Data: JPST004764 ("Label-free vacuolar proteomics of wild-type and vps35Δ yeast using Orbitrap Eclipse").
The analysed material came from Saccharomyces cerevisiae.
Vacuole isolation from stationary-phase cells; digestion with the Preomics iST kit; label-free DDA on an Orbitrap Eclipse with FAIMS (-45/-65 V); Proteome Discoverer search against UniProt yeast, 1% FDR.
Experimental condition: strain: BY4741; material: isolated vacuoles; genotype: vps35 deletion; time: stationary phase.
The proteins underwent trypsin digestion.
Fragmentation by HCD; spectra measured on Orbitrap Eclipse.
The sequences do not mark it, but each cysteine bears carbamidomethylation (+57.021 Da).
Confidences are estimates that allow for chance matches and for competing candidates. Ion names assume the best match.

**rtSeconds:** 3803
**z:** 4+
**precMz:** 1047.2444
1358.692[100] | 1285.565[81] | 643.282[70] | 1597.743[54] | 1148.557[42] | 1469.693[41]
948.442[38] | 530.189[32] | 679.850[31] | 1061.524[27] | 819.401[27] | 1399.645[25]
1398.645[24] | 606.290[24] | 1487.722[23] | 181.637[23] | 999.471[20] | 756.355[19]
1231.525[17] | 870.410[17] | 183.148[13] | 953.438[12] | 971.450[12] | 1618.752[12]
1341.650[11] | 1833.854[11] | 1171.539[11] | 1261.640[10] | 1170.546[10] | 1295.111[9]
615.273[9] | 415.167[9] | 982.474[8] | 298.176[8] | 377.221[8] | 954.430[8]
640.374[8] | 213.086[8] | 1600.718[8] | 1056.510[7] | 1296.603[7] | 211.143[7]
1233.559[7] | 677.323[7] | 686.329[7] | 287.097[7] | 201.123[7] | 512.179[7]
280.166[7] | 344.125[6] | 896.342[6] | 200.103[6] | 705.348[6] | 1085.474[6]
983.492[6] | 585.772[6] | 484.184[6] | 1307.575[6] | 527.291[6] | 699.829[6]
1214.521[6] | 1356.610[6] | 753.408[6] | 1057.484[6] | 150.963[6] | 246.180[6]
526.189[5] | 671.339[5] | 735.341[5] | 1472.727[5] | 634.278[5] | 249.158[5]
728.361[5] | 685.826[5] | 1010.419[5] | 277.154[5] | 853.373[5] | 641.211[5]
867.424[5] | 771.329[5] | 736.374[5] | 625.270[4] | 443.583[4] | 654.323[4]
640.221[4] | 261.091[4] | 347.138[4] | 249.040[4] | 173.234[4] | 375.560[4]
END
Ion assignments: [(183.148, "internal PL-CO"), (200.103, "internal AQ"), (201.123, "internal LS"), (211.143, "internal PL"), (213.086, "internal PD"), (246.180, "y2"), (249.158, "a2"), (261.091, "internal ME"), (277.154, "b2"), (280.166, "internal PLS-H2O"), (287.097, "internal GND"), (298.176, "internal PLS"), (344.125, "internal PDM"), (347.138, "internal NTM"), (377.221, "y3"), (527.291, "b4"), (530.189, "internal PDMAD"), (585.772, "b10²⁺"), (606.290, "y5"), (634.278, "b11-H2O²⁺"), (640.374, "b5"), (643.282, "b11²⁺"), (671.339, "y12-NH3²⁺"), (679.850, "y12²⁺"), (699.829, "b12²⁺"), (705.348, "y6"), (735.341, "b13²⁺"), (819.401, "y7"), (948.442, "y8"), (999.471, "b8"), (1056.510, "b9"), (1061.524, "y9"), (1148.557, "y10"), (1170.546, "b10"), (1261.640, "y11"), (1285.565, "b11"), (1295.111, "y23²⁺"), (1341.650, "y36³⁺"), (1358.692, "y12"), (1398.645, "b12"), (1399.645, "b12 13C"), (1469.693, "b13"), (1487.722, "y13"), (1597.743, "b14"), (1618.752, "y14"), (1833.854, "y16")]
Candidate peptides:
1. YILHIDDEGNDIAQPDMADLINTMEPLSLENVNDMVK (prob. 99%)
Modifications: none
Monoisotopic mass: 4184.9592 Da
Explained intensity: 73%
Bond coverage: 24 of 36
From protein: V-type proton ATPase subunit a, Golgi isoform (STV1, P37296)
Taxon: Saccharomyces cerevisiae
Measured neutral mass: 4184.948 Da
Order not shown by the fragments: L3-H4, D6-E8, P15-I21, N22-T23, N33-D34, V36-K37